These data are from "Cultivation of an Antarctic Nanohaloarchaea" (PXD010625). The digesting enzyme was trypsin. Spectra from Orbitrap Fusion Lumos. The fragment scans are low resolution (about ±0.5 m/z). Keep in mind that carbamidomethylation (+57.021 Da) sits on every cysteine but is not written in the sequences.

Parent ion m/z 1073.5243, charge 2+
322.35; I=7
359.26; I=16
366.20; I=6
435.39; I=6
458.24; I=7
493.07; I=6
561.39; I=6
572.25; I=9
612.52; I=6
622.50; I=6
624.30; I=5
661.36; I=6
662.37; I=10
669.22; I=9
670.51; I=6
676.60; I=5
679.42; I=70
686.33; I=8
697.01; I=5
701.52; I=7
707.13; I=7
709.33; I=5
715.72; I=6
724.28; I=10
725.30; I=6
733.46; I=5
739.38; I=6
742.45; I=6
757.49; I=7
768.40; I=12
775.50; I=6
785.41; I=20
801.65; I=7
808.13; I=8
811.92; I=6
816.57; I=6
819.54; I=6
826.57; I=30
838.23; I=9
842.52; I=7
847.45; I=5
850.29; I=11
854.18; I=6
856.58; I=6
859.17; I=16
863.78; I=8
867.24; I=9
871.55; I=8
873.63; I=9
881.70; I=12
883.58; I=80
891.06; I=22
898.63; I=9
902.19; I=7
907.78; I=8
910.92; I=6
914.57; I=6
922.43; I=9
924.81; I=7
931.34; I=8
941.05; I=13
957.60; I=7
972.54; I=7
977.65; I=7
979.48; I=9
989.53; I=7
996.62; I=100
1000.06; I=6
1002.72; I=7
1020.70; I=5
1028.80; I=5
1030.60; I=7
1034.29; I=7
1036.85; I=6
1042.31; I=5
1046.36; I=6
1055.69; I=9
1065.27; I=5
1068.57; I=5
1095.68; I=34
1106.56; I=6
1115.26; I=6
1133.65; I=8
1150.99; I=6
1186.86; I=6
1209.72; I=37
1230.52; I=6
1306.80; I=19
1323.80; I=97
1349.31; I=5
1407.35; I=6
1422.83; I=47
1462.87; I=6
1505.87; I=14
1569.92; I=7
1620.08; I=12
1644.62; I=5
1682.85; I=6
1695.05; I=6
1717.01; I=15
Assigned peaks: {"322.35": "y2", "366.20": "b3", "435.39": "y3", "662.37": "y5-NH3 or y11++", "679.42": "y5", "724.28": "b6", "725.30": "b6 13C", "785.41": "y13++", "826.57": "y6", "842.52": "y14++", "883.58": "y7", "891.06": "y15++", "972.54": "y16++", "979.48": "y8-NH3", "996.62": "y8", "1095.68": "y9", "1209.72": "y10", "1306.80": "y11-NH3", "1323.80": "y11", "1422.83": "y12", "1569.92": "y13"}
Plausible peptides:
- SDYPNM[Oxidation]VNNVLGFPFLFR (confidence 80%)
- SDYPNM[Oxidation]VNNVLGFPFIFR (confidence 20%)
The sequence fits with Ile and with Leu.